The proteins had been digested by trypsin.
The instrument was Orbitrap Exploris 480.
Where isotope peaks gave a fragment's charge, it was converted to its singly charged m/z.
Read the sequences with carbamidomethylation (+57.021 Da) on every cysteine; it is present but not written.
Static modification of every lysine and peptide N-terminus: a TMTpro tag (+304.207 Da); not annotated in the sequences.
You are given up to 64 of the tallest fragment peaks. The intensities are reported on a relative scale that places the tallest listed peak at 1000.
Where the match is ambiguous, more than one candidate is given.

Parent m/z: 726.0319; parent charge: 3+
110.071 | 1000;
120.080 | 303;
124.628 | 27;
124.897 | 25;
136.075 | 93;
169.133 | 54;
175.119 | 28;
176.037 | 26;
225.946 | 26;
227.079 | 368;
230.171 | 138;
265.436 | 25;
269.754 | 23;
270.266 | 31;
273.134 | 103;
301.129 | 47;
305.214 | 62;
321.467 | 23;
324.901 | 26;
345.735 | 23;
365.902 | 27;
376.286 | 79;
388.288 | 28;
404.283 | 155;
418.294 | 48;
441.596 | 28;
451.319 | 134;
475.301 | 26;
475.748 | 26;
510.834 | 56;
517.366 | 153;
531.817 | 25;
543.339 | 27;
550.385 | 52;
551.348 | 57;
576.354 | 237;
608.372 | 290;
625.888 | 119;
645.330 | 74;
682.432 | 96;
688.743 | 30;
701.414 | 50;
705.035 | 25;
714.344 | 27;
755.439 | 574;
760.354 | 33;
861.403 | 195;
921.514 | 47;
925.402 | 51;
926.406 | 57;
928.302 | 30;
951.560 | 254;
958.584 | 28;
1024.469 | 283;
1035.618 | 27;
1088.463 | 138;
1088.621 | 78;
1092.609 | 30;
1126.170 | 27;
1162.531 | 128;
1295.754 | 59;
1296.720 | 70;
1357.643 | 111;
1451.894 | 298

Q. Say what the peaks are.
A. immonium H 110.071; immonium F 120.080; immonium Y 136.075; y1 175.119; int. HY-CO 273.134; int. HY 301.129; intact tag 305.214; a1 376.286; b1 404.283; b2 551.348; b3 608.372; y6-CH4SO 645.330; b4 755.439; y7-CH4SO 760.354; y8-CH4SO 861.403; y8 925.402; y8 13C 926.406; b6 951.560; y9-CH4SO 1024.469; y9 1088.463; b7 1088.621; y12-CH4SO 1357.643

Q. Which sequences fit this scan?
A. VFGFPVHYTDVSNM[Oxidation]SR
Confidence in the match: high
Alternative assignments: nothing close

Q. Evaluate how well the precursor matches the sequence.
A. The computed m/z is 726.0321; the error is therefore -0.2 ppm.